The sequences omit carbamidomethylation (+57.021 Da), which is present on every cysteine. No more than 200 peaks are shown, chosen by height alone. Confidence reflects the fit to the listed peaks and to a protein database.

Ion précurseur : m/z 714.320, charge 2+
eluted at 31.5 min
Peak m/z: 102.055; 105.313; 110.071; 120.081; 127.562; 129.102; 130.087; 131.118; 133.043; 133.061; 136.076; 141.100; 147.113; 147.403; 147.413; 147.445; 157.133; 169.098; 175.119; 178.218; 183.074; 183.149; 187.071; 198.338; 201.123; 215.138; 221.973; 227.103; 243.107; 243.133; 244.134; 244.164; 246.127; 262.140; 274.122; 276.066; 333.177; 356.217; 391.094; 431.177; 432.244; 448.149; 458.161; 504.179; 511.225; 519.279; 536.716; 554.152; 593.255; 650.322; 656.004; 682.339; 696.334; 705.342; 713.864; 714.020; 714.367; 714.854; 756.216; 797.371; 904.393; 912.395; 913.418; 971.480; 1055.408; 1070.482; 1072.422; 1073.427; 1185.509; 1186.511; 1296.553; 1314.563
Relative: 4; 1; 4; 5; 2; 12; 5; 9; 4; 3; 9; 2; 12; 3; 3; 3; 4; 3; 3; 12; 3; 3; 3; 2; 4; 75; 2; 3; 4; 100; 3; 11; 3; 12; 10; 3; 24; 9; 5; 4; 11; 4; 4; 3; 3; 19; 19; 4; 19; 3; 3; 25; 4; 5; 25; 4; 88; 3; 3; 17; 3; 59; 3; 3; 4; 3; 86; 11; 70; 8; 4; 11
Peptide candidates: {"LELCDDYSVADK": "secure"}
Chemical formula: C60H94N14O24S; Bond coverage: 11 of 11; Termini: one end was not made by the enzyme
Peak annotations:
imm. E: 102.06
y1-H2O: 129.10
y1-NH3: 130.09
imm. C(cam): 133.04
imm. Y: 136.08
y1: 147.11
int AD: 187.07
a2: 215.14
b2: 243.13
y2-H2O: 244.13
int LC-CO: 246.13
y2: 262.14
int LC: 274.12
int CD: 276.07
y3: 333.18
b3: 356.22
int CDD: 391.09
y4: 432.24
int LCDD: 504.18
y5: 519.28
y9++: 536.72
int CDDY: 554.15
y10++: 593.26
y6: 682.34
y7: 797.37
y8: 912.40
y9-NH3: 1055.41
y9: 1072.42
y9 isotope: 1073.43
y10: 1185.51
y10 isotope: 1186.51
y11-H2O: 1296.55
y11: 1314.56

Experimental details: Recorded for this sample: run type: standard; material: synthetic tryptic peptide pool. Instrument: Orbitrap Fusion ETD (fragmentation by HCD). The peptides are synthetic standards.